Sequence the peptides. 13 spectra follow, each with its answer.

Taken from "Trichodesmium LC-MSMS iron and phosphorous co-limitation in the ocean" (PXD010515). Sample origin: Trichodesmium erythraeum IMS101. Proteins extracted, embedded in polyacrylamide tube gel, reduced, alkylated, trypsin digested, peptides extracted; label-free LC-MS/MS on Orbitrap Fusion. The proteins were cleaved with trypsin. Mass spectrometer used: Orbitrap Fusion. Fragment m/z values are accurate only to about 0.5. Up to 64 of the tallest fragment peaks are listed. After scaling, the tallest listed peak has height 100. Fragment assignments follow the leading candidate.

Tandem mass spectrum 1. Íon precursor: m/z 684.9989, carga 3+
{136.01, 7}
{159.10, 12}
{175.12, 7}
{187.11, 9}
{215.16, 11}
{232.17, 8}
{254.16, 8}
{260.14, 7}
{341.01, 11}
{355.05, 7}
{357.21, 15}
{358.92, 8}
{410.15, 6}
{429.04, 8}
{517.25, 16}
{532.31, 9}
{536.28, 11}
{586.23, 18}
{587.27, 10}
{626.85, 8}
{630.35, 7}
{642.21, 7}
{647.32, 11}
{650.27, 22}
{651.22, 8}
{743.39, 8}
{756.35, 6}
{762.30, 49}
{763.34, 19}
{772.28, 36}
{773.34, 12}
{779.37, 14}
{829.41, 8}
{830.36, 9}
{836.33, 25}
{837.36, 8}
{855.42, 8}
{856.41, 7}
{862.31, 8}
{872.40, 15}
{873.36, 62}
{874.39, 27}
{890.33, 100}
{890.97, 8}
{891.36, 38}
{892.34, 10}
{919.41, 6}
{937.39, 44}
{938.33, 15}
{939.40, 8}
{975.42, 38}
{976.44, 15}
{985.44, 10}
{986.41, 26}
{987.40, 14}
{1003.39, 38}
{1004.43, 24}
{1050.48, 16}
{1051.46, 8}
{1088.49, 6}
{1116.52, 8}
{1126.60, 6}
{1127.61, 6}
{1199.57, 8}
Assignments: b7 or b14^2 890.33; b7-NH3 873.36; b6 762.30; y7 937.39; b8 1003.39; b7-NH3 isotope 874.39; b8-NH3 986.41; y6 836.33; b8 isotope 1004.43; y5 650.27; b6 isotope 763.34; y8 1050.48; b7-H2O 872.40; y7 isotope 938.33; b8-NH3 isotope 987.40; imm. W 159.10; b5 647.32; y4 536.28; b8-H2O 985.44; b4 532.31; b9 1116.52; y6 isotope 837.36; b10-H2O 1199.57; y5 isotope 651.22; y8 isotope 1051.46; a7 862.31; y1 175.12; y7-H2O 919.41
Sequence: FRIDDDQIITWNDM(ox)VR 0.99
Calculated mass: 2051.9735 Da
Precursor mass error: +0.7 ppm
Matched intensity: 60%
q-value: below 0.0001
Protein's organism: Trichodesmium erythraeum
Precursor neutral mass: 2051.975 Da

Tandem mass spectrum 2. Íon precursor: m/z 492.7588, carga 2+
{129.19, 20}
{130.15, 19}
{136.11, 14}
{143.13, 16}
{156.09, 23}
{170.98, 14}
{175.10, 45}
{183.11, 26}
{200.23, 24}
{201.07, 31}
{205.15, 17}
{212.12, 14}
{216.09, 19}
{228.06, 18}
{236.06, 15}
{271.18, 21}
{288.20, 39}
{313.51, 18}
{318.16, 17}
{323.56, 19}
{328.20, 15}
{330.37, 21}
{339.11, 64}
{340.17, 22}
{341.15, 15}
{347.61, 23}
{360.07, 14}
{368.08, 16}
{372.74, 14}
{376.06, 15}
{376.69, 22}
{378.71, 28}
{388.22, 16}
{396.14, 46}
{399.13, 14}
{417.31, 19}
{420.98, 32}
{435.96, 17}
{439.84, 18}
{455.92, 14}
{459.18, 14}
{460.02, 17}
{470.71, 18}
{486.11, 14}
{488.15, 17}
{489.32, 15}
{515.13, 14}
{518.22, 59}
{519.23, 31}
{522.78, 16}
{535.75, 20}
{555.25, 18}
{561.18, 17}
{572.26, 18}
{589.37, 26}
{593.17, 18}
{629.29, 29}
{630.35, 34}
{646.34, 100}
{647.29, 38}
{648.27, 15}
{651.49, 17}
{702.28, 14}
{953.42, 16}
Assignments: y6 646.34; b3 339.11; y4 518.22; b4 396.14; y1 175.10; y2 288.20; y6 isotope 647.29; y6-NH3 629.29; y5 589.37; a2 183.11; y2-NH3 271.18; y3 417.31; y5-NH3 572.26
Sequence: (pyro)-QVQGATEIR 0.99
Calculated mass: 983.5036 Da
Precursor mass error: -0.6 ppm
Matched intensity: 36%
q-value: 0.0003
Protein's organism: Trichodesmium erythraeum
Precursor neutral mass: 983.503 Da

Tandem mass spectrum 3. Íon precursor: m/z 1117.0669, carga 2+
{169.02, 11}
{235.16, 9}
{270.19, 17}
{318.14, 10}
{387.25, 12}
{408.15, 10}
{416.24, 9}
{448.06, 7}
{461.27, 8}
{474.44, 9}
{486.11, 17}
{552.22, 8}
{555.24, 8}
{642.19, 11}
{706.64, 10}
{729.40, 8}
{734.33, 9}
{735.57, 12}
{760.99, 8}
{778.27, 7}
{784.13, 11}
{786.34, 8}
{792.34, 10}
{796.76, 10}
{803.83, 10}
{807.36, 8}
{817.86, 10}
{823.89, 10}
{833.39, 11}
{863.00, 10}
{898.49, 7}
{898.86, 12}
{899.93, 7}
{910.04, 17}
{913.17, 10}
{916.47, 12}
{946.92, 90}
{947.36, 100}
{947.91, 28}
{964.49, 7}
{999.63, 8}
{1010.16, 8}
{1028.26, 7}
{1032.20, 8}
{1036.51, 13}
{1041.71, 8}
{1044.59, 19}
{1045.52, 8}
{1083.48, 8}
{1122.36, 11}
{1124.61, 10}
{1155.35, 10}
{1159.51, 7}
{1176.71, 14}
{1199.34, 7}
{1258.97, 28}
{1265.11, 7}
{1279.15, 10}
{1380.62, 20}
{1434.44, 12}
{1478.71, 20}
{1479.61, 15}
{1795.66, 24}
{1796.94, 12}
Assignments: y18^2 947.36; y14 1478.71; y10 1044.59; b3 270.19; y14 isotope 1479.61; y9 916.47; y4 474.44; y10 isotope 1045.52; y11 1159.51
Sequence: LVGAPPGYVGYDQGGQLSEAVR 0.90
Calculated mass: 2232.1175 Da
Precursor mass error: +0.8 ppm
Matched intensity: 24%
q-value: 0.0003
Protein's organism: Trichodesmium erythraeum
Precursor neutral mass: 2232.119 Da

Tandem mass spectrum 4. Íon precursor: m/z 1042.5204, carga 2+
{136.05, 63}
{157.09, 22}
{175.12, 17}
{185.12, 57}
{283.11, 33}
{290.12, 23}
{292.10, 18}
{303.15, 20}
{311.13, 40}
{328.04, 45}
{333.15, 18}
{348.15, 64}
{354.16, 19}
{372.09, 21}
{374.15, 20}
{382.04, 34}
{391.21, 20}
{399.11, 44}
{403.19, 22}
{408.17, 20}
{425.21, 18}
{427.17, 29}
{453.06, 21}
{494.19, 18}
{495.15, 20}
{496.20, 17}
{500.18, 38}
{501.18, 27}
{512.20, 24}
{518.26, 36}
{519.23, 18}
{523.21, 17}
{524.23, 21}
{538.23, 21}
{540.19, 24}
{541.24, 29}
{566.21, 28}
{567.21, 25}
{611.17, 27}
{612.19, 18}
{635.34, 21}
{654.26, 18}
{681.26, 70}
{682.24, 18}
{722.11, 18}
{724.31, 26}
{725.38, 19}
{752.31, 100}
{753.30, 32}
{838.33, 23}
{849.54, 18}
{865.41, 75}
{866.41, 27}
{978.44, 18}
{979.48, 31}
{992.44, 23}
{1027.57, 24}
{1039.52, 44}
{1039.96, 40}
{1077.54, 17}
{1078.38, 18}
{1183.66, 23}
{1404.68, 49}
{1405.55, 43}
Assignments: y6 752.31; y7 865.41; y5 681.26; b3 348.15; imm. Y 136.05; b2 185.12; y12 1404.68; y12 isotope 1405.55; y4-H2O 500.18; y4 518.26; y6 isotope 753.30; b5 566.21; y7 isotope 866.41; a2 157.09; y3-H2O 372.09; a5 538.23; b4 495.15; y8 978.44; y11^2 654.26; y5 isotope 682.24; y9 1077.54
Sequence: ALYFANPDDVILAYQQDK 0.99
Calculated mass: 2083.0262 Da
Precursor mass error: +0.0 ppm
Matched intensity: 44%
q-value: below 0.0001
Protein's organism: Trichodesmium erythraeum
Precursor neutral mass: 2083.026 Da

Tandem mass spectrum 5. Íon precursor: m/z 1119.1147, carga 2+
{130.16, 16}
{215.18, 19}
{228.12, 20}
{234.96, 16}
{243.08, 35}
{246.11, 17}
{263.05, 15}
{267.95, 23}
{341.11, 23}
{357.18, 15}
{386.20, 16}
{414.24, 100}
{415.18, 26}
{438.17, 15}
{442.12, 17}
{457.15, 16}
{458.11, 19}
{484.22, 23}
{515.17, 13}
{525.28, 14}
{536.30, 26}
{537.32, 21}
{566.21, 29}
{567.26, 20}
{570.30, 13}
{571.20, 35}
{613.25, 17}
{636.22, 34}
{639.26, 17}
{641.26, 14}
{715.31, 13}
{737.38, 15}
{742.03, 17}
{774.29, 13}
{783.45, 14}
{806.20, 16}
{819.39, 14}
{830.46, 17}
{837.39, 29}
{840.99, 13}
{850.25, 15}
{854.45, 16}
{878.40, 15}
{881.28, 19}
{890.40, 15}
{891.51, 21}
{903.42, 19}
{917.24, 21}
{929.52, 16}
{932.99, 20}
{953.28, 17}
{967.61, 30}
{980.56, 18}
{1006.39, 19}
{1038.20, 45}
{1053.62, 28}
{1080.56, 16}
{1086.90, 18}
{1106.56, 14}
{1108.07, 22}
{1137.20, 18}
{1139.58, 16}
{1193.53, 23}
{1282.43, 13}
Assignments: y4 414.24; b2 243.08; y9 967.61; y8-NH3 837.39; y4 isotope 415.18; y2-H2O 228.12; b4 458.11; a2 215.18; y2 246.11; y8 854.45; y10 1080.56; b10-H2O 1139.58; b7 783.45; y6 641.26
Sequence: IESQPLDNLM(ox)LLNVNIPAVK 0.90
Calculated mass: 2236.2137 Da
Precursor mass error: +0.5 ppm
Matched intensity: 28%
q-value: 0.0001
Protein's organism: Trichodesmium erythraeum
Precursor neutral mass: 2236.215 Da

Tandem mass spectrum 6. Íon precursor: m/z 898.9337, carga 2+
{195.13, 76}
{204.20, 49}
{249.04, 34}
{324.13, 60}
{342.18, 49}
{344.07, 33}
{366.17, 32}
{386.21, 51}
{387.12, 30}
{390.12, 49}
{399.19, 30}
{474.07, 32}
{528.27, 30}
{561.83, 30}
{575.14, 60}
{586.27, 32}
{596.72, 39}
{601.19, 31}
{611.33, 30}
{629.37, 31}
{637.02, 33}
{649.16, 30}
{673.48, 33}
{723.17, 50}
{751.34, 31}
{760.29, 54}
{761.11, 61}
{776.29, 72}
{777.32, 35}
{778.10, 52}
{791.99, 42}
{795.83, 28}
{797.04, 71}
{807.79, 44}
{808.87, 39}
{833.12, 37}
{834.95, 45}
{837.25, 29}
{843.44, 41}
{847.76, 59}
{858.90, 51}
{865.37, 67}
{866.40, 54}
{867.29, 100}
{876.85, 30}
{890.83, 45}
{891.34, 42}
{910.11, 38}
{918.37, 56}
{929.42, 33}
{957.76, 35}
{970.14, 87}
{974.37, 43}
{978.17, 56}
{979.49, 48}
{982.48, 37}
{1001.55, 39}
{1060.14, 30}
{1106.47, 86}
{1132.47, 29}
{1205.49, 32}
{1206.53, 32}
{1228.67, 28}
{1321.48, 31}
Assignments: y9 1106.47; y7 865.37; y3 386.21; b2 249.04; y10 1205.49; y6 751.34; b11^2 649.16
Sequence: TM(ox)DLDVQINHLDNPR 0.90
Calculated mass: 1795.8523 Da
Precursor mass error: +0.3 ppm
Matched intensity: 12%
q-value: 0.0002
Protein's organism: Trichodesmium erythraeum
Precursor neutral mass: 1795.853 Da

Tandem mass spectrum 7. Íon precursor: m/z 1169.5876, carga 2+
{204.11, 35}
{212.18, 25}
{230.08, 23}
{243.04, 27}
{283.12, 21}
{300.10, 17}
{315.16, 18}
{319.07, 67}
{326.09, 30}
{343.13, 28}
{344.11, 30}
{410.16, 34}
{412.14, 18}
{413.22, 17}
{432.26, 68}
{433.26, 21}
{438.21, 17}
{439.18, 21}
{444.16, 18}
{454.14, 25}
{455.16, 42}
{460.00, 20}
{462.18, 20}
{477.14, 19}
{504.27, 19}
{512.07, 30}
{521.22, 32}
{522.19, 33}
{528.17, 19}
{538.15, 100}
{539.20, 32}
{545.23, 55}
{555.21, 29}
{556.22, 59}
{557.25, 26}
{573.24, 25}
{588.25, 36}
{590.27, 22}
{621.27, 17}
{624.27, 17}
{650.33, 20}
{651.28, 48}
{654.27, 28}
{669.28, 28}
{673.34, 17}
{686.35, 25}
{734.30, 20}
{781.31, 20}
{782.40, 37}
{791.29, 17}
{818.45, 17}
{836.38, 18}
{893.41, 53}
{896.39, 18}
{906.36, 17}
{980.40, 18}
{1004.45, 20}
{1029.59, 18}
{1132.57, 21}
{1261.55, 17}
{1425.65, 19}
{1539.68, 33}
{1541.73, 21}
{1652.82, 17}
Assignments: y4 432.26; y3 319.07; b5-NH3 556.22; y5 545.23; y8 893.41; b4-NH3 455.16; b7-NH3 782.40; y2 204.11; y14 1539.68; b3 344.11; b3-H2O 326.09; b5-H2O 555.21; b6-NH3 669.28; b5-NH3 isotope 557.25; b4-H2O 454.14; b5 573.24; b6 686.35; b2-H2O 212.18; b2 230.08; y4 isotope 433.26; y10-NH3 1132.57; y9-NH3 1004.45; b7-H2O 781.31; y5-NH3 528.17; a4 444.16; b8-H2O 896.39; y7 836.38; y6 673.34; y15 1652.82
Sequence: QTNQTLIDAGFQQGYQIIDGK 0.99
Calculated mass: 2337.1601 Da
Precursor mass error: +0.2 ppm
Matched intensity: 51%
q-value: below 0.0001
Protein's organism: Trichodesmium erythraeum
Precursor neutral mass: 2337.161 Da

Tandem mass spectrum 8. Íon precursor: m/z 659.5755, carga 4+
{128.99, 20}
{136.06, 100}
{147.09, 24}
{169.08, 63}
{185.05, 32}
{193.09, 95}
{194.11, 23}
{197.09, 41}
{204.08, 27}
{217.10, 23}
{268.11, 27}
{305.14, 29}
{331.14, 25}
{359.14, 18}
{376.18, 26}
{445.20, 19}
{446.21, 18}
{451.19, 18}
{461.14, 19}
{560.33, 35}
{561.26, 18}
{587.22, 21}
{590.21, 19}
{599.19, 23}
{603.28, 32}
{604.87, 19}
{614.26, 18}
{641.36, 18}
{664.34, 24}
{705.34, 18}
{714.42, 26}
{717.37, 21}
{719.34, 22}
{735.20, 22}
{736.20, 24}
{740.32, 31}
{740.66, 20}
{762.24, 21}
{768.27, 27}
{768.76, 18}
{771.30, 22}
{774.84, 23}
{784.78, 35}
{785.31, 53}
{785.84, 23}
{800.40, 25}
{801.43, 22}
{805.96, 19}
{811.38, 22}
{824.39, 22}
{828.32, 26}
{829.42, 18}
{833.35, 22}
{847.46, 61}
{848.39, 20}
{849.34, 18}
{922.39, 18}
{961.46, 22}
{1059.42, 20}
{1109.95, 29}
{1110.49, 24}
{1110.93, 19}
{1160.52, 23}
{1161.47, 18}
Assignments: imm. Y 136.06; a2 193.09; y8 847.46; y6 603.28; y20^3 740.32; y3 305.14; y20^2 1109.95; y2 204.08; y4 376.18; y1 147.09; y11 1160.52; y14^2 774.84; y9 961.46; a8 833.35; y8 isotope 848.39; y4-NH3 359.14; y11 isotope 1161.47
Sequence: GYPVAEEDKVSYHAQNPFNLATGK 0.99
Calculated mass: 2634.2714 Da
Precursor mass error: +0.6 ppm
Matched intensity: 35%
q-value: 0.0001
Protein's organism: Trichodesmium erythraeum
Precursor neutral mass: 2634.273 Da

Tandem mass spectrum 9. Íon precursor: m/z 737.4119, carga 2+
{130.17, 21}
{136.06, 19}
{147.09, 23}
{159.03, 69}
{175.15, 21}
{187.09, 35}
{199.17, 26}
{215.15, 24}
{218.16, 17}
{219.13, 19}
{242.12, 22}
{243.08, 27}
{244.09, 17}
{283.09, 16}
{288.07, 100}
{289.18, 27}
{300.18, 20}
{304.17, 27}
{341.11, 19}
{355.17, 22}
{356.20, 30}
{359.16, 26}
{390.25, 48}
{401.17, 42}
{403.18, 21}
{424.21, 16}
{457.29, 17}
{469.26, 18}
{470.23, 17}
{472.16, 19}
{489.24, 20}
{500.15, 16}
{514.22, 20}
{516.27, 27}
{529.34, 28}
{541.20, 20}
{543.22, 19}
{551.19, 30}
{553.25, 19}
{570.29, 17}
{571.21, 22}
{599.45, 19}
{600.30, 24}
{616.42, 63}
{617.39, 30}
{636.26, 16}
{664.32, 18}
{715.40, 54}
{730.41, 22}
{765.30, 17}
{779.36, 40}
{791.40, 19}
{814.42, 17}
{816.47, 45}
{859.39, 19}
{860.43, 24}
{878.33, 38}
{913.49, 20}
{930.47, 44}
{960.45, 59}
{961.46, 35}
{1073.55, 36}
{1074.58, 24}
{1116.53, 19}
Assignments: b3 288.07; b2 159.03; y9 960.45; y4 390.25; b4 401.17; y10 1073.55; y9 isotope 961.46; y3 289.18; y10 isotope 1074.58; y6-NH3 600.30; y1 147.09; y7 730.41; b5 514.22; y5 489.24; y8 859.39; y2 218.16
Sequence: TGELLTEIQVTAAK 0.99
Calculated mass: 1472.8086 Da
Precursor mass error: +0.4 ppm
Matched intensity: 33%
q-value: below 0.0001
Protein's organism: Trichodesmium erythraeum
Precursor neutral mass: 1472.809 Da

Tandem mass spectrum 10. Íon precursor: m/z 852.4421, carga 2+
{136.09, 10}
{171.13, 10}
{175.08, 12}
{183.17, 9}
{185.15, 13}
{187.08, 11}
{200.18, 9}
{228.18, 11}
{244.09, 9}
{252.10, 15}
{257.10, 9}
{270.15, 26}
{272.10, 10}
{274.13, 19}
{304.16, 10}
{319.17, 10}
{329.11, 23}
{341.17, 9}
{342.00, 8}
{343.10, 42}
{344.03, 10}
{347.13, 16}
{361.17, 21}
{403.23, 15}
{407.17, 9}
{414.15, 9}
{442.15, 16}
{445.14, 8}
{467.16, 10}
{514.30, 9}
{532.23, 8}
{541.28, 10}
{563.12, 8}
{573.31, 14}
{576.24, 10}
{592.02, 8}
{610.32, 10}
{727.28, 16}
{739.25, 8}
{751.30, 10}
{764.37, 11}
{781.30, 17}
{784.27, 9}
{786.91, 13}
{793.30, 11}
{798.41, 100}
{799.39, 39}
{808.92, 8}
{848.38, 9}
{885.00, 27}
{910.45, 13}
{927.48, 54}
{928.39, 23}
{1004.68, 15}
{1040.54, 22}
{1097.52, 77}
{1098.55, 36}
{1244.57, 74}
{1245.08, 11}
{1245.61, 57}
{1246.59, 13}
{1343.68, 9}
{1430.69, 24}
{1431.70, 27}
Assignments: y7 798.41; y10 1097.52; y11 1244.57; y8 927.48; b3-H2O 343.10; y7 isotope 799.39; y10 isotope 1098.55; y13 isotope 1431.70; y13 1430.69; y8 isotope 928.39; y9 1040.54; b3 361.17; b2 274.13; b4-H2O 442.15; y3 403.23; y5 573.31; y8-NH3 910.45; y1 175.08; y2 304.16; y12 1343.68
Sequence: IC(cam)SVFGIEPQGLVER 0.99
Calculated mass: 1702.8712 Da
Precursor mass error: -0.9 ppm
Matched intensity: 54%
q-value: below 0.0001
Protein's organism: Trichodesmium erythraeum
Precursor neutral mass: 1702.870 Da

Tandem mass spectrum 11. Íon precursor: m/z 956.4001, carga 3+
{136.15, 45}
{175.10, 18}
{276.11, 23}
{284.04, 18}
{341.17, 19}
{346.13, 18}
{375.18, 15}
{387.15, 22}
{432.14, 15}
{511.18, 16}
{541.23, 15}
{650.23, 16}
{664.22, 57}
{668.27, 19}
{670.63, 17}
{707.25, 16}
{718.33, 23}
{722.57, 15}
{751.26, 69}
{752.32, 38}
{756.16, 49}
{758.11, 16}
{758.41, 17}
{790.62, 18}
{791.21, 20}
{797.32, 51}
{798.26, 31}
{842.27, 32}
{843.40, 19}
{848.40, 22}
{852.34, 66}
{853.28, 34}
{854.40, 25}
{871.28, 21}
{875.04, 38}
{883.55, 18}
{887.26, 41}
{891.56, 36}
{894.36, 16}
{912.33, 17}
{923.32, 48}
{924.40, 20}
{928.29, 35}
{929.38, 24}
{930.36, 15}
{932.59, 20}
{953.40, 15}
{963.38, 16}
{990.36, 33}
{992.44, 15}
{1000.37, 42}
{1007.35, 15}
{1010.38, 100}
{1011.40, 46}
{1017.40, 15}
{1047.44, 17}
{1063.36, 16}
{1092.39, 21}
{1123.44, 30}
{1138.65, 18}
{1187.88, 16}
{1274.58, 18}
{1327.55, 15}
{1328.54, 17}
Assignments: y9 1010.38; y6 751.26; y7 852.34; y5 664.22; b7 797.32; y8 923.32; y9 isotope 1011.40; imm. Y 136.15; y6 isotope 752.32; b8 928.29; y7 isotope 853.28; b7 isotope 798.26; y10 1123.44; y8 isotope 924.40; b6 668.27; y1 175.10; y4^2 284.04; a9 1063.36; b6-H2O 650.23; y12 1327.55; y9-H2O 992.44
Sequence: HSADAWEMYGDNYGFLSATSPTMC(cam)R 0.99
Calculated mass: 2866.1785 Da
Precursor mass error: -0.0 ppm
Matched intensity: 46%
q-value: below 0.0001
Protein's organism: Trichodesmium erythraeum
Precursor neutral mass: 2866.178 Da

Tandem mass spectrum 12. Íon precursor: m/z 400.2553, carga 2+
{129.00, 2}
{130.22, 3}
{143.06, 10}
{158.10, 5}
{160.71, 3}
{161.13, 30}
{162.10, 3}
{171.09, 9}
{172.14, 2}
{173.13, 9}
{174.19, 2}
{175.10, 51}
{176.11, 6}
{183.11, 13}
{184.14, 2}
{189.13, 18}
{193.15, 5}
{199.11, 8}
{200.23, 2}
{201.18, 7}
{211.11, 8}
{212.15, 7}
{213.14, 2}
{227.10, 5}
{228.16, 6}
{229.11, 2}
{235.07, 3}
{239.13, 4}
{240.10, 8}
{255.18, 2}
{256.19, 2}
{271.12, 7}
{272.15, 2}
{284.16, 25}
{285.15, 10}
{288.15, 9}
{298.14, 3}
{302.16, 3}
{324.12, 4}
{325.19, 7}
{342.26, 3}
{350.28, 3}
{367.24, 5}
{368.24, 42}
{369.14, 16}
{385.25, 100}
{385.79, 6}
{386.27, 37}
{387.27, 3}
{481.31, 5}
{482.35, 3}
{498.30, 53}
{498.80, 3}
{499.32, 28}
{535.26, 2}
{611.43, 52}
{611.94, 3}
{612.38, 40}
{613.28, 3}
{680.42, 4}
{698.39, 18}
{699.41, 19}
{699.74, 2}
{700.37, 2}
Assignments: y3 385.25; y4 498.30; y5 611.43; y1 175.10; y3-NH3 368.24; a2 161.13; b3-H2O 284.16; y6 698.39; b2 189.13; y2 288.15; b2-H2O 171.09; y2-NH3 271.12; y3-H2O 367.24; y1-NH3 158.10; y4-NH3 481.31; y6-H2O 680.42; b3 302.16
Sequence: TSLIPLR 0.99
Calculated mass: 798.4963 Da
Precursor mass error: -0.4 ppm
Matched intensity: 57%
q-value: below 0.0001
Protein's organism: Trichodesmium erythraeum
Precursor neutral mass: 798.496 Da

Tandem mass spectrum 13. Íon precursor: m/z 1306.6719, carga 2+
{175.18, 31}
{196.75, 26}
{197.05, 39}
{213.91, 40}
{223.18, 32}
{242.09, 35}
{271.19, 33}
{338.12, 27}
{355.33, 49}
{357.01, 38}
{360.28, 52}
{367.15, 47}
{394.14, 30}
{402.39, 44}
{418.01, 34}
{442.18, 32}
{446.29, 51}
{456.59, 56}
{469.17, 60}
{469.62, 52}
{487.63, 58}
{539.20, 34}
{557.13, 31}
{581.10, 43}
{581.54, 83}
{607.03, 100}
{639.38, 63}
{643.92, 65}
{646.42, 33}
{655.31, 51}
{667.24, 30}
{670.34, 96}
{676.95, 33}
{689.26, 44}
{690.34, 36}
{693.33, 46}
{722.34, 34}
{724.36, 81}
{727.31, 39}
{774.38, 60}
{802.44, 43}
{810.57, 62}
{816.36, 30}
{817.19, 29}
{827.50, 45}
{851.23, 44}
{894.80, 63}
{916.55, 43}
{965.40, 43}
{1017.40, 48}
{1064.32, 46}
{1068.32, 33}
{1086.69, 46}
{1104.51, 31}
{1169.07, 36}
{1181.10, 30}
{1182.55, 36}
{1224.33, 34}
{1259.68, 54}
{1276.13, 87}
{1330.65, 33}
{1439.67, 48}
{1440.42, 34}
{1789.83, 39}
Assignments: y7 774.38; y4 446.29; b3 355.33; y12 1439.67; b9 1086.69; b2 242.09; y6 646.42; y1 175.18; b3-NH3 338.12
Sequence: QILQDLIDFSYQQFVQTVAEAR 0.90
Calculated mass: 2611.3282 Da
Precursor mass error: +0.4 ppm
Matched intensity: 13%
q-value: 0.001
Protein's organism: Trichodesmium erythraeum
Precursor neutral mass: 2611.329 Da